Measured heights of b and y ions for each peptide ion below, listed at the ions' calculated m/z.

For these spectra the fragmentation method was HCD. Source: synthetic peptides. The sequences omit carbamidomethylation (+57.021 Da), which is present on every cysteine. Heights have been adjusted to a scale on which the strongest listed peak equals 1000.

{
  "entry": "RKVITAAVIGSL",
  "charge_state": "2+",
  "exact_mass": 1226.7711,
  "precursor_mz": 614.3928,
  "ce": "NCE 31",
  "m_z": [1096.684, 1009.652, 952.630, 839.546, 740.478, 669.441, 598.404, 505.329, 497.356, 488.308, 476.819, 420.277, 389.239, 384.272, 370.742, 335.224, 276.155, 219.134, 132.102],
  "height": [50, 210, 410, 1000, 230, 50, 40, 110, 70, 30, 140, 750, 220, 40, 290, 20, 180, 370, 230],
  "ann": ["b11", "b10", "b9", "b8", "b7", "b6", "b5", "b10^2", "b4", "y5", "b9^2", "b8^2", "y4", "b3", "b7^2", "b6^2", "y3", "y2", "y1"]
}

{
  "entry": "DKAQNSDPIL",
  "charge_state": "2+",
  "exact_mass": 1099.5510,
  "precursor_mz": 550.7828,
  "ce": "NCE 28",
  "m_z": [969.464, 856.380, 759.327, 658.341, 644.300, 557.268, 485.235, 457.266, 443.225, 428.693, 380.167, 342.239, 315.166, 245.186, 244.129, 132.102],
  "height": [310, 220, 1000, 10, 50, 40, 10, 20, 80, 480, 190, 210, 20, 60, 50, 340],
  "ann": ["b9", "b8", "b7", "y6", "b6", "b5", "b9^2", "y4", "b4", "b8^2", "b7^2", "y3", "b3", "y2", "b2", "y1"]
}

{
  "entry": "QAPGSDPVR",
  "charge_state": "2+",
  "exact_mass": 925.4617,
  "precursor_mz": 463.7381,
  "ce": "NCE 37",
  "m_z": [798.410, 727.373, 630.321, 573.299, 486.267, 371.240, 364.190, 297.156, 200.103, 175.119],
  "height": [20, 550, 430, 100, 30, 1000, 200, 10, 80, 210],
  "ann": ["y8", "y7", "y6", "y5", "y4", "y3", "y7^2", "b3", "b2", "y1"]
}

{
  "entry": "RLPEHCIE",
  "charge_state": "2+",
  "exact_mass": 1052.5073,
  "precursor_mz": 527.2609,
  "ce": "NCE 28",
  "m_z": [906.461, 793.377, 784.329, 633.347, 558.234, 496.288, 453.734, 421.175, 397.192, 317.177, 270.192, 261.145, 148.060],
  "height": [10, 150, 60, 290, 60, 90, 540, 90, 1000, 80, 60, 80, 20],
  "ann": ["b7", "b6", "y6", "b5", "y4", "b4", "b7^2", "y3", "b6^2", "b5^2", "b2", "y2", "y1"]
}

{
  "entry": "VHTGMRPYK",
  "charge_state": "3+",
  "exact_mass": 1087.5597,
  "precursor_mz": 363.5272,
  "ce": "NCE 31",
  "m_z": [852.440, 751.392, 694.370, 563.330, 495.253, 426.723, 407.229, 376.200, 338.182, 310.176, 237.135, 147.113],
  "height": [430, 750, 230, 120, 90, 550, 300, 90, 70, 180, 1000, 470],
  "ann": ["y7", "y6", "y5", "y4", "y8^2", "y7^2", "y3", "y6^2", "b3", "y2", "b2", "y1"]
}

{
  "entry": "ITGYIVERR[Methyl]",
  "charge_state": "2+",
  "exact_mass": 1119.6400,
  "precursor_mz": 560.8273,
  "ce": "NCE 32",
  "m_z": [1007.563, 932.520, 906.516, 776.419, 686.431, 573.347, 548.308, 504.285, 474.278, 453.761, 435.224, 425.251, 345.236, 343.719, 215.139, 189.135],
  "height": [150, 350, 260, 90, 190, 240, 120, 870, 80, 380, 410, 110, 890, 80, 390, 1000],
  "ann": ["y8", "b8", "y7", "b7", "y5", "y4", "b5", "y8^2", "y3", "y7^2", "b4", "y6^2", "y2", "y5^2", "b2", "y1"]
}

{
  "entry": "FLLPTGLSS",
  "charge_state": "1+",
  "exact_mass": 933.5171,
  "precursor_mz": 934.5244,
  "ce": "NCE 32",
  "m_z": [829.482, 742.450, 674.372, 629.366, 561.288, 464.235, 374.244, 363.187, 261.160, 193.082],
  "height": [10, 40, 160, 150, 1000, 40, 50, 30, 280, 60],
  "ann": ["b8", "b7", "y7", "b6", "y6", "y5", "b3", "y4", "b2", "y2"]
}

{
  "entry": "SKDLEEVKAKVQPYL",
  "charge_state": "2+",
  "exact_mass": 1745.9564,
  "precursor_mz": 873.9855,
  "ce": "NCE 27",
  "m_z": [1531.837, 1416.810, 1355.753, 1303.726, 1227.694, 1174.683, 1128.626, 1045.641, 1000.531, 946.572, 929.494, 818.477, 808.438, 801.399, 766.422, 747.440, 726.906, 708.909, 702.330, 678.380, 573.288, 520.277, 444.245, 392.218, 331.161, 295.165, 216.134],
  "height": [40, 50, 590, 80, 160, 130, 80, 120, 90, 190, 80, 180, 260, 210, 130, 100, 100, 100, 100, 170, 100, 80, 90, 1000, 130, 200, 100],
  "ann": ["y13", "y12", "b12", "y11", "b11", "y10", "b10", "y9", "b9", "y8", "b8", "y7", "b14^2", "b7", "y13^2", "y6", "b13^2", "y12^2", "b6", "b12^2", "b5", "y4", "b4", "y3", "b3", "y2", "b2"]
}

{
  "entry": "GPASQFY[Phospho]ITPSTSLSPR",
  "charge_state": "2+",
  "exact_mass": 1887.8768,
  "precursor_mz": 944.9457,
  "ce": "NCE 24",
  "m_z": [1663.773, 1617.720, 1530.688, 1448.682, 1330.572, 1301.614, 1058.584, 1045.439, 916.435, 867.909, 844.452, 832.390, 831.307, 788.874, 747.400, 724.845, 660.367, 588.278, 559.320, 472.288, 441.209, 359.204, 313.151, 272.172, 226.119, 175.119, 155.081],
  "height": [20, 20, 30, 250, 20, 250, 270, 390, 80, 30, 1000, 170, 130, 100, 30, 30, 30, 80, 100, 30, 110, 130, 50, 140, 40, 20, 30],
  "ann": ["y14", "b15", "b14", "y12", "b12", "y11", "y10", "b9", "y16^2", "y15^2", "y8", "y14^2", "b7", "y13^2", "y7", "y12^2", "y6", "b6", "y5", "y4", "b5", "y3", "b4", "y2", "b3", "y1", "b2"]
}

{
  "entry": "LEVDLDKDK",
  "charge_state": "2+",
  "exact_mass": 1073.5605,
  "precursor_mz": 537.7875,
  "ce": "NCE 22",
  "m_z": [961.484, 928.462, 832.441, 733.373, 685.340, 618.346, 570.313, 505.262, 481.245, 457.229, 416.724, 390.235, 342.202, 262.140, 243.134, 147.113],
  "height": [120, 100, 1000, 390, 90, 140, 20, 80, 220, 80, 360, 140, 90, 50, 910, 70],
  "ann": ["y8", "b8", "y7", "y6", "b6", "y5", "b5", "y4", "y8^2", "b4", "y7^2", "y3", "b3", "y2", "b2", "y1"]
}

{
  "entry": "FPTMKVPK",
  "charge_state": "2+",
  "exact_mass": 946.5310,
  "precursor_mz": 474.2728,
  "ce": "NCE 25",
  "m_z": [800.470, 704.380, 703.417, 605.312, 602.369, 477.217, 471.329, 400.739, 352.212, 346.176, 245.128, 244.166, 147.113],
  "height": [150, 160, 330, 30, 70, 10, 30, 1000, 80, 20, 110, 180, 30],
  "ann": ["y7", "b6", "y6", "b5", "y5", "b4", "y4", "y7^2", "y6^2", "b3", "b2", "y2", "y1"]
}

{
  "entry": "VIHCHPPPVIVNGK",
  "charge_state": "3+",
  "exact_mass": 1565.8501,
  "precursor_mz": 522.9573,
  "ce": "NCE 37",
  "m_z": [1150.619, 1057.615, 1037.535, 938.466, 920.556, 841.414, 823.504, 744.361, 726.451, 677.856, 647.308, 629.398, 609.327, 575.813, 530.330, 529.311, 519.271, 510.249, 469.737, 460.782, 421.211, 417.246, 412.255, 372.684, 363.729, 350.219, 324.158, 318.177, 315.203, 213.160, 204.134, 147.113],
  "height": [60, 70, 150, 160, 720, 30, 790, 70, 950, 70, 690, 210, 80, 70, 450, 40, 210, 330, 230, 360, 220, 480, 1000, 210, 330, 510, 100, 640, 30, 210, 530, 360],
  "ann": ["b10", "y10", "b9", "b8", "y9", "b7", "y8", "b6", "y7", "y12^2", "b5", "y6", "y11^2", "b10^2", "y5", "y10^2", "b9^2", "b4", "b8^2", "y9^2", "b7^2", "y4", "y8^2", "b6^2", "y7^2", "b3", "b5^2", "y3", "y6^2", "b2", "y2", "y1"]
}

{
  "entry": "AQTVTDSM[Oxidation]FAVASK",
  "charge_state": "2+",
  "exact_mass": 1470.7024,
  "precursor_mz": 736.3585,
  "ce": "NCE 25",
  "m_z": [1272.614, 1238.572, 1171.566, 1167.535, 1072.498, 1068.467, 997.430, 971.450, 856.423, 769.391, 700.840, 636.811, 622.356, 616.294, 586.287, 536.753, 501.267, 475.287, 404.250, 400.219, 305.182, 301.151, 234.145, 200.103, 147.113],
  "height": [650, 20, 340, 60, 1000, 30, 10, 290, 150, 40, 30, 110, 60, 20, 20, 70, 40, 50, 110, 80, 330, 340, 130, 540, 40],
  "ann": ["y12", "b12", "y11", "b11", "y10", "b10", "b9", "y9", "y8", "y7", "y13^2", "y12^2", "y6", "b6", "y11^2", "y10^2", "b5", "y5", "y4", "b4", "y3", "b3", "y2", "b2", "y1"]
}

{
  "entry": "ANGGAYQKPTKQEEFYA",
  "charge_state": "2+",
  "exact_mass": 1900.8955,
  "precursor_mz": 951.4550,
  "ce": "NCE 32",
  "m_z": [1649.792, 1531.743, 1502.723, 1373.681, 1368.679, 1244.638, 1240.621, 1116.580, 1112.526, 1015.473, 988.485, 914.425, 906.931, 887.437, 825.400, 790.384, 751.865, 687.344, 662.289, 622.823, 534.231, 400.187, 371.167, 300.130, 253.118, 243.109, 186.087],
  "height": [110, 130, 200, 150, 110, 230, 450, 350, 780, 80, 750, 150, 130, 90, 480, 380, 450, 300, 590, 240, 510, 130, 420, 850, 1000, 350, 940],
  "ann": ["b15", "y12", "b14", "b13", "y11", "b12", "y10", "b11", "y9", "y8", "b10", "y7", "b16^2", "b9", "b15^2", "b8", "b14^2", "b13^2", "b7", "b12^2", "b6", "y3", "b5", "b4", "y2", "b3", "b2"]
}